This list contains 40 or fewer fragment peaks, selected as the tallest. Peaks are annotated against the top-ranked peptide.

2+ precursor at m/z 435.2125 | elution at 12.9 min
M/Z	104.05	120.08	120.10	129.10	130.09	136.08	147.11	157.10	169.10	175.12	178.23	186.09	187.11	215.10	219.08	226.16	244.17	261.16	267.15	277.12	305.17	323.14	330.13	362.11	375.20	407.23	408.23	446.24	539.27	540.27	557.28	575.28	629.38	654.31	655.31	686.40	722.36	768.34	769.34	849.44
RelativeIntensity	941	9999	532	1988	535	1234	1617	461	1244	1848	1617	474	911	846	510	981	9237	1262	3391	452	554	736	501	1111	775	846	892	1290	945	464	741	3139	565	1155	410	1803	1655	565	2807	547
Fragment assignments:
147.11,y1 +K
261.16,y2 +N
375.20,y3 +N
446.24,y4 +A
575.28,y5 +E
722.36,y6 +F
129.10,y1-H2O
130.09,y1-NH3
557.28,y5-H2O
267.15,a2
120.08,immonium F
Candidate sequences:
#1 FFEANNK - 0.99
Chemical formula: C40H56N10O12
Calculated mass: 868.4079 Da
Share of listed intensity explained: 43%
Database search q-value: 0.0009

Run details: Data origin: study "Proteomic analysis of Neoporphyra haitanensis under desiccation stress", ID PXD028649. Organism: Pyropia haitanensis. Experimental condition: material: thalli; treatment: hydrated (control). Proteolytic enzyme: trypsin. Run on Orbitrap Fusion Lumos, fragmented with HCD.